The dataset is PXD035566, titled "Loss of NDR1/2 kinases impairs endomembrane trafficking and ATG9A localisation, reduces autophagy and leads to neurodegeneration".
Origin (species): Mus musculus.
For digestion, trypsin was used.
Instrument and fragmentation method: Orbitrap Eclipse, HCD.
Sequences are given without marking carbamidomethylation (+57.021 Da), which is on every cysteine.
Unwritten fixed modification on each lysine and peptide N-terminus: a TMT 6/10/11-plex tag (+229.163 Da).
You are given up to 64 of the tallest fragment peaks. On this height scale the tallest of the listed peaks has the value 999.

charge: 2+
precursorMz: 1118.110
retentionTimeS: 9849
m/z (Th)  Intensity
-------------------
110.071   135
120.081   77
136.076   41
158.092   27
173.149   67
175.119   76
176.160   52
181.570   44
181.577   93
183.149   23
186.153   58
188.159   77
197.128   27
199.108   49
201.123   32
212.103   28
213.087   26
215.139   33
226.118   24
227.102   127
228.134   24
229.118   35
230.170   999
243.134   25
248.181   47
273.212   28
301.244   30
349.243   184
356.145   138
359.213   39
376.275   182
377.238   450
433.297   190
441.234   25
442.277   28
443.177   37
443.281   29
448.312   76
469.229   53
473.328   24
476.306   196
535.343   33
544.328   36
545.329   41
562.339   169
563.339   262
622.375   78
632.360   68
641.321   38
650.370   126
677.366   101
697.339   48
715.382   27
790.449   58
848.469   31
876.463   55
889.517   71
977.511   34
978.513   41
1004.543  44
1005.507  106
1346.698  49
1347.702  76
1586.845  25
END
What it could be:
  FVSSPEEILDVIDEGK [almost certain]
PTMs: only the fixed ones
Monoisotopic mass: 2234.2088 Da
Share of listed intensity explained: 79%
Cleavages seen: 13 of 15
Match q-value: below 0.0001
Residues whose order the peaks leave open: P5-E6
Annotation:
230.170 → tag ion
377.238 → b1
563.339 → b3
476.306 → b2
433.297 → y2
349.243 → a1
376.275 → y1
562.339 → y3
356.145 → int(PEE)
227.102 → int(PE)
650.370 → b4
1005.507 → b7
677.366 → y4
622.375 → a4
120.081 → imm. F
1347.702 → b10 M+1
448.312 → a2
889.517 → y6
632.360 → b4-18
790.449 → y5
876.463 → b6
469.229 → int(PEEI)
1346.698 → b10
199.108 → int(PE-28)
697.339 → int(PEEILD)
1004.543 → y7
978.513 → a7 M+1
545.329 → b3-18
443.177 → int(SPEE)
544.328 → y3-18
229.118 → int(LD)
977.511 → a7
215.139 → int(EI-28)
535.343 → a3
201.123 → int(LD-28)
848.469 → a6
243.134 → int(EI)